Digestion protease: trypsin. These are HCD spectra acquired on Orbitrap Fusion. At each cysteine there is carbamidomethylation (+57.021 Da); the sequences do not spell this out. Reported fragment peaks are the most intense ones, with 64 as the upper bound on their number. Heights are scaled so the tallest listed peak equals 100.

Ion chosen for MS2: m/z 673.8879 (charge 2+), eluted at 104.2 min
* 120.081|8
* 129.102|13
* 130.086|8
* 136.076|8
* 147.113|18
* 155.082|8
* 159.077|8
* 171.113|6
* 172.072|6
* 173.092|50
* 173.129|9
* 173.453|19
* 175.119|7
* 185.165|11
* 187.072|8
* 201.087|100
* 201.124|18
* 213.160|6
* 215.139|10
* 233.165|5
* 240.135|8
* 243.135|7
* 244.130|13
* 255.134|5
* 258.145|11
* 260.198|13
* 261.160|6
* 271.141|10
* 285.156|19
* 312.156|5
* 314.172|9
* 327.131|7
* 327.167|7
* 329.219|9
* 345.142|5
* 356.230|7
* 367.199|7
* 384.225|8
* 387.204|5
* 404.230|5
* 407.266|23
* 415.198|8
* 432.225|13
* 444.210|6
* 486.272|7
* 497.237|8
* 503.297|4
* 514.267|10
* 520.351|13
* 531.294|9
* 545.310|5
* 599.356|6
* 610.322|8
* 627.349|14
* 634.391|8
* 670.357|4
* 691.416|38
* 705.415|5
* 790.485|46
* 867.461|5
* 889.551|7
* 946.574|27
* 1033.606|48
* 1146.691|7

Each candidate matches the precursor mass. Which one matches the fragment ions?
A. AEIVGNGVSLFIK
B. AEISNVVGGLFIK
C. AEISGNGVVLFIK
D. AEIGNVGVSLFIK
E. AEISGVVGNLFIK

Answer: E, AEISGVVGNLFIK. The matched b and y ions number 8 for A, 10 for B, 10 for C, 8 for D and 13 for E.

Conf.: very high
Fragment ions: [(147.113, "y1 +K"), (260.198, "y2 +I"), (407.266, "y3 +F"), (520.351, "y4 +L"), (634.391, "y5 +N"), (691.416, "y6 +G"), (790.485, "y7 +V"), (889.551, "y8 +V"), (946.574, "y9 +G"), (1033.606, "y10 +S"), (1146.691, "y11 +I"), (201.087, "b2 +AE"), (314.172, "b3 +I"), (129.102, "y1-H2O"), (130.086, "y1-NH3"), (173.092, "a2"), (172.072, "int. GN"), (173.129, "int. IS-CO"), (201.124, "int. IS"), (215.139, "int. EI-CO"), (233.165, "int. LF-CO"), (240.135, "int. ISG-H2O"), (243.135, "int. EI"), (244.130, "int. SGV"), (258.145, "int. ISG"), (261.160, "int. LF"), (271.141, "int. VGN"), (285.156, "int. GNL"), (384.225, "int. VGNL"), (432.225, "int. GNLF"), (120.081, "imm(F)")]